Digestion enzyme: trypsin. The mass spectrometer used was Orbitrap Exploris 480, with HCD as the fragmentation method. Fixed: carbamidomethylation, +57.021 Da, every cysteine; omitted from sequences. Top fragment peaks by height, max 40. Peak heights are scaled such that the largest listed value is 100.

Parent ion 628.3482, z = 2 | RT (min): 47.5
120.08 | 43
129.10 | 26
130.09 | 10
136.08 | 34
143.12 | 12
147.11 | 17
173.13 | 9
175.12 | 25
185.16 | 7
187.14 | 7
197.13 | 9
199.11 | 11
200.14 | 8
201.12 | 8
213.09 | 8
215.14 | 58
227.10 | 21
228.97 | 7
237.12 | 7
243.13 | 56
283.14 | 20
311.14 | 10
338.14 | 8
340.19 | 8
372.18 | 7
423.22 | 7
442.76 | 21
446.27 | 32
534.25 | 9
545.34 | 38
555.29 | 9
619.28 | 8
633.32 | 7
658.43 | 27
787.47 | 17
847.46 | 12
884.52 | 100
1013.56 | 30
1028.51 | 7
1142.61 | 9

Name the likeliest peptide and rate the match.
- LEEPEIVGTIR - 0.99

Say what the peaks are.
175.12 y1 | 199.11 internal-EP-CO | 215.14 a2 | 227.10 internal-EP | 243.13 b2 | 340.19 internal-PEI | 372.18 b3 | 442.76 y8²⁺ | 446.27 y4 | 545.34 y5 | 658.43 y6 | 787.47 y7 | 884.52 y8 | 1013.56 y9 | 1142.61 y10

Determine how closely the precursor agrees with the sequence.
Theoretical m/z 628.3483; mass error -0.1 ppm.

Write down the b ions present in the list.
b2 and b3.